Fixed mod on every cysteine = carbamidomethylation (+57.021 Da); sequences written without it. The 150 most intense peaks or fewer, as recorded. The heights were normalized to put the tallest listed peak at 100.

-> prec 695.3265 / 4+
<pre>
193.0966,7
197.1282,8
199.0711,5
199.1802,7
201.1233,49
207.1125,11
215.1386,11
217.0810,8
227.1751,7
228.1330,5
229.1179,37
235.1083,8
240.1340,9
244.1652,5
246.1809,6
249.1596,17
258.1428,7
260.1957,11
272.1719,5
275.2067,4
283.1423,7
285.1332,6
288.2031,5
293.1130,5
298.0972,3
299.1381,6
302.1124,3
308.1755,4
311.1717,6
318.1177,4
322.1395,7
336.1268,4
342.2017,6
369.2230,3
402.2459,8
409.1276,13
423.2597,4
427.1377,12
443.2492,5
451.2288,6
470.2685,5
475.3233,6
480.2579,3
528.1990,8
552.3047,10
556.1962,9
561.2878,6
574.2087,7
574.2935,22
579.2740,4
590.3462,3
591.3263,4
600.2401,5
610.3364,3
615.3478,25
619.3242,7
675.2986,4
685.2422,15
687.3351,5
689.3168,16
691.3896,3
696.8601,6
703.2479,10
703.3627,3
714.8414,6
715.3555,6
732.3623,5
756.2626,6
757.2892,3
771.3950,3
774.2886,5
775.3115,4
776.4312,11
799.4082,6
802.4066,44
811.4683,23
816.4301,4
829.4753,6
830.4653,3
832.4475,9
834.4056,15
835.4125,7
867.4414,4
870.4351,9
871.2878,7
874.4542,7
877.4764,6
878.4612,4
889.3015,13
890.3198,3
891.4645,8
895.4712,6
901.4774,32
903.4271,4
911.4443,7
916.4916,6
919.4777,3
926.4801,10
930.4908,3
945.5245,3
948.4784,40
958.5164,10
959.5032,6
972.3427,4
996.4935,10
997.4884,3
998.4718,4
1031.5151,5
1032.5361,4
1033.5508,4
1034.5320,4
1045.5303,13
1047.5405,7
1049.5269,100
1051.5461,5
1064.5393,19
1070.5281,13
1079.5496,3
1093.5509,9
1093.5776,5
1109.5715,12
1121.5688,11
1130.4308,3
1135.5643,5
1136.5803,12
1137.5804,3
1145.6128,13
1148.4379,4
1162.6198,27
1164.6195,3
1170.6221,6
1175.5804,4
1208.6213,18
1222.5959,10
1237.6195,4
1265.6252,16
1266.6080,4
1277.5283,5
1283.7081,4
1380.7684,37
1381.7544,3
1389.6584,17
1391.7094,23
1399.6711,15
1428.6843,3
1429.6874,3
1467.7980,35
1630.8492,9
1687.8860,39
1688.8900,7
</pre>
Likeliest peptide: ECHFEADTTGYSPLHRPLDEYIK [secure, 99%]
Chemical formula: C123H180N32O40S
Calculated monoisotopic mass: 2777.2755 Da
Error: +0.5 ppm
Share of listed intensity explained: 19%
Backbone bonds with an ion: 15 of 22
Fragment ions: 260.1957 y2, 409.1276 b3-H2O, 423.2597 y3, 427.1377 b3, 552.3047 y4, 556.1962 b4-H2O, 574.2087 b4, 685.2422 b5-H2O, 703.2479 b5, 756.2626 b6-H2O, 774.2886 b6, 871.2878 b7-H2O, 877.4764 y7, 889.3015 b7, 972.3427 b8-H2O, 1130.4308 b10-H2O, 1148.4379 b10, 1170.6221 y9, 1283.7081 y10, 1380.7684 y11, 1467.7980 y12, 1630.8492 y13, 1687.8860 y14, 1688.8900 y14 13C

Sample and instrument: The sample comes from Schistosoma mansoni. Sample conditions: material: male head; time: adult, 45 days after mouse infection; sex: male. The sample was digested using trypsin.